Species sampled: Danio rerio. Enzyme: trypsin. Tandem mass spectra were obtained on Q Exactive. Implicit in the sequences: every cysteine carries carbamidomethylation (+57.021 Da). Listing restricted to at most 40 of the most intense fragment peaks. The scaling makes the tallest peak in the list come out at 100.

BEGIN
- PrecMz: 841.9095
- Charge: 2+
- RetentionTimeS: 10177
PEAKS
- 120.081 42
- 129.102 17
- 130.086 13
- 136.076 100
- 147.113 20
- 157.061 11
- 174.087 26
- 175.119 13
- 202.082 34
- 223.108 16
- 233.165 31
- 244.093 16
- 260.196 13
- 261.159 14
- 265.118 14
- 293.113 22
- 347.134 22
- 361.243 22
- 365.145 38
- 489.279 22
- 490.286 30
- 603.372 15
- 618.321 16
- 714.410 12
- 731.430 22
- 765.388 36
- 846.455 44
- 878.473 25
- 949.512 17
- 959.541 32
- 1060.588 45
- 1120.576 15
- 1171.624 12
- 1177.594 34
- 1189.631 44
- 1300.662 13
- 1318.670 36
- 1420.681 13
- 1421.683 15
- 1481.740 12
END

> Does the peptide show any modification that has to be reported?
Nope.

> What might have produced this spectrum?
NSYEETLDQLETLK
Reliability: secure

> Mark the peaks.
* 136.076 = immonium Y
* 1060.588 = y9
* 846.455 = y7
* 1189.631 = y10
* 365.145 = b3
* 1318.670 = y11
* 202.082 = b2
* 959.541 = y8
* 490.286 = y4
* 174.087 = a2
* 293.113 = int(YE)
* 731.430 = y6
* 361.243 = y3
* 347.134 = b3-H2O
* 147.113 = y1
* 129.102 = y1-H2O
* 244.093 = int(DQ)
* 603.372 = y5
* 265.118 = int(YE-CO)
* 1300.662 = y11-H2O
* 130.086 = y1-NH3
* 260.196 = y2
* 1171.624 = y10-H2O
* 1481.740 = y12

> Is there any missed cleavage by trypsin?
No, none.

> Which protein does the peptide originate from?
Myosin heavy chain, fast skeletal muscle (myhz1.3, B8A569), residues 1488 to 1501 (other genes whose proteins hold it: 5).

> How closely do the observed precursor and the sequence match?
The mass error is -0.1 ppm, as the calculated m/z is 841.9096.

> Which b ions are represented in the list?
b2 and b3.